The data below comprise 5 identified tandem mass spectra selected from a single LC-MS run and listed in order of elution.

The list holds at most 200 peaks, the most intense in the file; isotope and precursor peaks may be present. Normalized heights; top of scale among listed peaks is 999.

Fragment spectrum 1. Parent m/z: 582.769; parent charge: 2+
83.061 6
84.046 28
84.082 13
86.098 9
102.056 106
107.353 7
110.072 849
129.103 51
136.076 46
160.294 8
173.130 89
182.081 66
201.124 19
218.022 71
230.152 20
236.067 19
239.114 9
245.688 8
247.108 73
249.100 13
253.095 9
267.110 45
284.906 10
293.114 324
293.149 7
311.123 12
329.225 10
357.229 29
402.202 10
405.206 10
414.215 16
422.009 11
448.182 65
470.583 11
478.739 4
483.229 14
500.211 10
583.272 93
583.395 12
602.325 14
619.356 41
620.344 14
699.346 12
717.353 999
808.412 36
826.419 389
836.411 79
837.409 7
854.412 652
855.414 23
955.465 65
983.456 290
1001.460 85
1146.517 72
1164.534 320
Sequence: SLRGTSDHEY
Match confidence: 0.99
Matched peaks:
84.046 immonium E-H2O
86.098 immonium L/I
102.056 immonium E
110.072 immonium H
136.076 immonium Y
173.130 a2
182.081 y1
201.124 b2
239.114 int(HE-CO)
249.100 int(HE-H2O)
253.095 int(DH)
267.110 int(HE)
293.114 y2-H2O
311.123 y2
357.229 b3
448.182 y3
483.229 b9-H2O²⁺
602.325 b6
699.346 b7-H2O
717.353 b7
826.419 a8
854.412 b8
855.414 b8 M+1
955.465 a9
983.456 b9
1164.534 precursor

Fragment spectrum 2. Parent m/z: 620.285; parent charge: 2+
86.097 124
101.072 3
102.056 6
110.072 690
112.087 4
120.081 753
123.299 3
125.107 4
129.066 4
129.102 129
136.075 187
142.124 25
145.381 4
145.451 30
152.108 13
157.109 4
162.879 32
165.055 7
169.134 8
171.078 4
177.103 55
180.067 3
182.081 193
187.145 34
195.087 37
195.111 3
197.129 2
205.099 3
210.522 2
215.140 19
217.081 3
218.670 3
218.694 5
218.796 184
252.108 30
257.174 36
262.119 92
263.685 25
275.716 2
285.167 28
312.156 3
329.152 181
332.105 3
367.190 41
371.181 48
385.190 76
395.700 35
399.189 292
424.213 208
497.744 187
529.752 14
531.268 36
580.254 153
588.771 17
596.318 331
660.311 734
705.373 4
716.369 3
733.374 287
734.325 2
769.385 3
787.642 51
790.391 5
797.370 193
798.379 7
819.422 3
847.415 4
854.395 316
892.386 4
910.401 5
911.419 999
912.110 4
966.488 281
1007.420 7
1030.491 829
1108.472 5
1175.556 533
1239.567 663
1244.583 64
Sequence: RQM[+15.9949]VEHGGFY
Match confidence: 0.99
Matched peaks:
101.072 immonium Q
102.056 immonium E
110.072 immonium H
112.087 immonium R-NH3
120.081 immonium F
136.075 immonium Y
177.103 int(GF-CO)
182.081 y1
195.087 int(HG)
205.099 int(GF)
252.108 int(HGG)
257.174 a2
262.119 int(GGF)
285.167 b2
329.152 y2
399.189 b6²⁺
529.752 b9²⁺
531.268 b4
580.254 y5
596.318 b5-CH4SO
660.311 b5
733.374 b6-CH4SO
797.370 b6
798.379 b6 M+1
847.415 b8-CH4SO
854.395 b7
911.419 b8
1239.567 precursor

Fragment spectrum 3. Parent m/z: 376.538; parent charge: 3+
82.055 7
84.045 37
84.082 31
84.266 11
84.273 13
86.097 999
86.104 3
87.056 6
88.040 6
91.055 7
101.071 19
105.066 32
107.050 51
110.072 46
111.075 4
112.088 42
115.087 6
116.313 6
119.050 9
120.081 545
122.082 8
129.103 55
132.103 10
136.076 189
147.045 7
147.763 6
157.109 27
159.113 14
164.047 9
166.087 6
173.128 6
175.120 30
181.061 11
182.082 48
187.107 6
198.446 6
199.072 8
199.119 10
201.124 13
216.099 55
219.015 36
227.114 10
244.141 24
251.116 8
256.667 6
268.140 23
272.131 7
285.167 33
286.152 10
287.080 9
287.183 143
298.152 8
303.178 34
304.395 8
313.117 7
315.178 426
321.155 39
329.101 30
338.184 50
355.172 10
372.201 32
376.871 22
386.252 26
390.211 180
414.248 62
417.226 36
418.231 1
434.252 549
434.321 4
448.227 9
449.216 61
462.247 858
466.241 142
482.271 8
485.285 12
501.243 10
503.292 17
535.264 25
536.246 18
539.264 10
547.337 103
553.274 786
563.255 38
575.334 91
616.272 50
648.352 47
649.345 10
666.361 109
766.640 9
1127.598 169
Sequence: RSAFLSQRY
Match confidence: 0.99
Matched peaks:
84.045 immonium Q-NH3
86.097 immonium L/I
101.071 immonium Q
112.088 immonium R-NH3
120.081 immonium F
136.076 immonium Y
173.128 int(LS-CO)
182.082 y1
201.124 int(LS)
216.099 int(SQ)
227.114 b2-NH3
244.141 b2
268.140 y4-H2O²⁺
285.167 int(QR)
287.183 a3
298.152 b3-NH3
315.178 b3
321.155 y2-NH3
338.184 y2
372.201 int(SQR)
434.252 a4
449.216 y3-NH3
462.247 b4
466.241 y3
485.285 int(LSQR)
535.264 y4-H2O
536.246 y4-NH3
547.337 a5
553.274 y4
575.334 b5
648.352 y5-H2O
666.361 y5
1127.598 precursor

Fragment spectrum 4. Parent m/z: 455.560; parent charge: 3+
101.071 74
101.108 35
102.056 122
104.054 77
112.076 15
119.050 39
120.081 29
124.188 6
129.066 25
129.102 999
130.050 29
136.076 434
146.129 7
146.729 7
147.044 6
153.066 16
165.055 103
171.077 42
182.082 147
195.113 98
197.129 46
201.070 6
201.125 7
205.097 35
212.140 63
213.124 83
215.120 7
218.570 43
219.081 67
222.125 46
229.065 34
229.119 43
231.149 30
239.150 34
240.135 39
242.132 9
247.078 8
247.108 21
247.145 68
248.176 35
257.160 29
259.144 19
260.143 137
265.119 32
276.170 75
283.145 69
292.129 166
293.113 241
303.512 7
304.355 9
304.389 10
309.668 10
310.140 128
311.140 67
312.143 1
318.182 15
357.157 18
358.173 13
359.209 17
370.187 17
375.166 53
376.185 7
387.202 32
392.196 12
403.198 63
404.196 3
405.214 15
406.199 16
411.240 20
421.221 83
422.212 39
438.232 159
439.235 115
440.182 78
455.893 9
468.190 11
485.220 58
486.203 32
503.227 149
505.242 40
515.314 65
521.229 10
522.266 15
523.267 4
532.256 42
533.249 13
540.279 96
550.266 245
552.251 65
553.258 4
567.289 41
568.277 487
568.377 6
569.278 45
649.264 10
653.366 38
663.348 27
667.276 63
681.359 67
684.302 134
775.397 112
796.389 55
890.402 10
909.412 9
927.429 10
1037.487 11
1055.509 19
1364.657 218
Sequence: KFYEIDMKQY
Match confidence: 0.99
Matched peaks:
101.071 immonium Q
101.108 a1
102.056 immonium E
104.054 immonium M
120.081 immonium F
136.076 immonium Y
182.082 y1
201.125 int(ID-CO)
229.119 int(ID)
248.176 a2
257.160 int(KQ)
259.144 b2-NH3
260.143 int(MK)
276.170 b2
283.145 int(FY-CO)
292.129 y2-H2O
293.113 y2-NH3
310.140 y2
311.140 int(FY)
312.143 int(FY) M+1
406.199 int(YEI)
411.240 a3
421.221 b3-H2O
422.212 b3-NH3
438.232 y3
440.182 int(FYE)
503.227 int(DMKQ)
540.279 a4
550.266 b4-H2O
552.251 y4-NH3
553.258 y4-NH3 M+1
568.277 b4
569.278 b4 M+1
653.366 a5
663.348 b5-H2O
667.276 y5-NH3
681.359 b5
684.302 y5
796.389 b6
909.412 b7-H2O
927.429 b7
1055.509 b8
1364.657 precursor

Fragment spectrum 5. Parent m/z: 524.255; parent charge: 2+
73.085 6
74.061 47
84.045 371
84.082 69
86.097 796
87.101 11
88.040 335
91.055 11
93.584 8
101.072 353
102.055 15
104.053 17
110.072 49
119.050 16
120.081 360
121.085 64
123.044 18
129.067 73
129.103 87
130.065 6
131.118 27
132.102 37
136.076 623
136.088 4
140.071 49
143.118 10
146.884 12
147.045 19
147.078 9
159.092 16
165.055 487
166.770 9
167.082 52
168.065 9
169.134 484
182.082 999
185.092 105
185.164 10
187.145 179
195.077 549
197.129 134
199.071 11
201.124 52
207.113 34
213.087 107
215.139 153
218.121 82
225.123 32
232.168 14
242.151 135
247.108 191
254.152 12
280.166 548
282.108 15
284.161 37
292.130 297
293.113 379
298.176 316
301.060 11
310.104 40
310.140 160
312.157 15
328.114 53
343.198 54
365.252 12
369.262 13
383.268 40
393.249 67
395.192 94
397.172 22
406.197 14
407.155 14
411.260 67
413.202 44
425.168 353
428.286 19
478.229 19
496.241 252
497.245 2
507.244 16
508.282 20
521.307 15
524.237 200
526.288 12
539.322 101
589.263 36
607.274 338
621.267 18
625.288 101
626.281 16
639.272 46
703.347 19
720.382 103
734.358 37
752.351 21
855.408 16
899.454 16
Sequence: [-17.0265]-QTDPVTLQY
Match confidence: 0.99
Matched peaks:
74.061 immonium T
84.045 a1
86.097 immonium L/I
87.101 immonium L/I M+1
88.040 immonium D
101.072 immonium Q
136.076 immonium Y
169.134 int(PV-CO)
182.082 y1
185.092 a2
187.145 int(TL-CO)
195.077 b2-H2O
197.129 int(PV)
201.124 int(VT)
213.087 b2
215.139 int(TL)
242.151 int(LQ)
280.166 int(PVT-H2O)
292.130 y2-H2O
293.113 y2-NH3
298.176 int(PVT)
310.104 b3-H2O
310.140 y2
312.157 int(DPV)
328.114 b3
343.198 int(TLQ)
397.172 a4
406.197 y3-NH3
407.155 b4-H2O
411.260 int(PVTL)
413.202 int(TDPV)
425.168 b4
507.244 y4-NH3
539.322 int(PVTLQ)
607.274 b6-H2O
625.288 b6

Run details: organism=Homo sapiens. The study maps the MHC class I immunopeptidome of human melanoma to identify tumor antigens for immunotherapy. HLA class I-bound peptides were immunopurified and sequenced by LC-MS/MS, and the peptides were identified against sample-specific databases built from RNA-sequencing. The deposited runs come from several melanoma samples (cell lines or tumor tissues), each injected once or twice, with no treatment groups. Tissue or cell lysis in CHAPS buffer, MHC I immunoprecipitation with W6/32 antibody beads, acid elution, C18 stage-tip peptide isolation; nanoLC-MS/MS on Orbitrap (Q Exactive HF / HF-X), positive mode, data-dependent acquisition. Experimental condition: extract: MHC class I immunoprecipitated peptides. Protease: none.